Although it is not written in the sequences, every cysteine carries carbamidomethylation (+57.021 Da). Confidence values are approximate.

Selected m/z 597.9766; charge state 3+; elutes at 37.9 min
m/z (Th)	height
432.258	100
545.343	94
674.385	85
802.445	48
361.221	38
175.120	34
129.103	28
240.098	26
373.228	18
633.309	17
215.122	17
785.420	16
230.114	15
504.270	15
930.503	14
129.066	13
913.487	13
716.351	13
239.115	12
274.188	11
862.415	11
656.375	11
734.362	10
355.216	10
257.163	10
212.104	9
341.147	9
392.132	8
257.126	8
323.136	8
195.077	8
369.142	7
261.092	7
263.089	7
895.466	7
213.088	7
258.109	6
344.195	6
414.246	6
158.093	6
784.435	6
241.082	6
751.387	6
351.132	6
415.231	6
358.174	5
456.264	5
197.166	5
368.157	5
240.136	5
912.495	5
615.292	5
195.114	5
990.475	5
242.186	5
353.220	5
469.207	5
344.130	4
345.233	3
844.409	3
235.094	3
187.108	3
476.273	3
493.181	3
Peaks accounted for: 175.12 is y1 +R, 274.19 is y2 +V, 361.22 is y3 +S, 432.26 is y4 +A, 545.34 is y5 +I, 674.39 is y6 +E, 802.45 is y7 +Q, 930.50 is y8 +Q, 242.19 is b2 +KI, 373.23 is b3 +M, 504.27 is b4 +M, 633.31 is b5 +E, 734.36 is b6 +T, 862.42 is b7 +Q, 990.48 is b8 +Q, 716.35 is b12²⁺, 158.09 is y1-NH3, 257.16 is y2-NH3, 344.20 is y3-NH3, 414.25 is y4-H2O, 415.23 is y4-NH3, 656.38 is y6-H2O, 784.44 is y7-H2O, 785.42 is y7-NH3, 912.50 is y8-H2O, 355.22 is b3-H2O, 844.41 is b7-H2O, 345.23 is a3, 476.27 is a4, 187.11 is int SV, 212.10 is int TQ-H2O, 230.11 is int TQ, 235.09 is int MM-CO, 240.10 is int QE-H2O, 257.13 is int QQ, 258.11 is int QE, 261.09 is int ME, 263.09 is int MM, 358.17 is int TQQ, 392.13 is int MME, 493.18 is int MMET
Match: KIMMETQQQEIASVR
Certainty: 99%
Competing matches: none close
Precursor mass error: +3.4 ppm
Bond coverage: 13 of 14
Source protein: Synaptonemal complex protein 3 (SYCP3, Q8IZU3)
Protein's organism: Homo sapiens
Measured neutral mass: 1790.908 Da
Residues the ladder does not order: K1-I2

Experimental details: Organism: Homo sapiens. Protease for the digest: trypsin. The data were collected using HCD fragmentation.